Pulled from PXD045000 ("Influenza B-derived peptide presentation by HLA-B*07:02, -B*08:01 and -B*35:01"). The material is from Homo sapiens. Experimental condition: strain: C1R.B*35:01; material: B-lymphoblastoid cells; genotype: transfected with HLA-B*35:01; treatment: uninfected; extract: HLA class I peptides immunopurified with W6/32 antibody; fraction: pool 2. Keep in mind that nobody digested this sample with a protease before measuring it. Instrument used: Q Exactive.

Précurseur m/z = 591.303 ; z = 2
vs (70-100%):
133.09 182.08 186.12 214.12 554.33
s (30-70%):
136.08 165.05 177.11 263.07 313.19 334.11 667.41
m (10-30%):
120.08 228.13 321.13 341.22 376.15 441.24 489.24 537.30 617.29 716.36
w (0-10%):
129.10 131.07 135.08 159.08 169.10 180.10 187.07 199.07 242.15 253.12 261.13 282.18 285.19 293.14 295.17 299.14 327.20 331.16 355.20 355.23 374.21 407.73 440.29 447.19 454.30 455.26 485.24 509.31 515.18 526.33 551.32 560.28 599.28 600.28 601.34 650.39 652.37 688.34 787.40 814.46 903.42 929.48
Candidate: NVVQLIM[+15.9949]DAY - 0.99
Modified residues: oxidation on M7 | Bonds covered: 8 of 9 | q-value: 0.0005 | Protein: Integrin beta-7 (ITGB7, P26010) | Position in protein: 377-386 | Protein's organism: Homo sapiens | Neutral mass: 1180.591 Da | Stretches of unproven order: N1-V2
Interpreted peaks: imm(Y) = 136.08, int DA-CO = 159.08, y1 = 182.08, a2 = 186.12, int DA = 187.07, b2 = 214.12, int VQ = 228.13, int QL = 242.15, y2 = 253.12, int IM[+15.9949] = 261.13, int M[+15.9949]D = 263.07, a3 = 285.19, b3 = 313.19, int VVQ = 327.20, int M[+15.9949]DA = 334.11, int VQL = 341.22, int QLI = 355.23, int LIM[+15.9949] = 374.21, int IM[+15.9949]D = 376.15, int VVQL = 440.29, b4 = 441.24, int IM[+15.9949]DA = 447.19, int VQLI = 454.30, int LIM[+15.9949]D = 489.24, y4 = 515.18, a5 = 526.33, b5-NH3 = 537.30, b5 = 554.33, b6-NH3 = 650.39, b6 = 667.41, b7 = 814.46, b8 = 929.48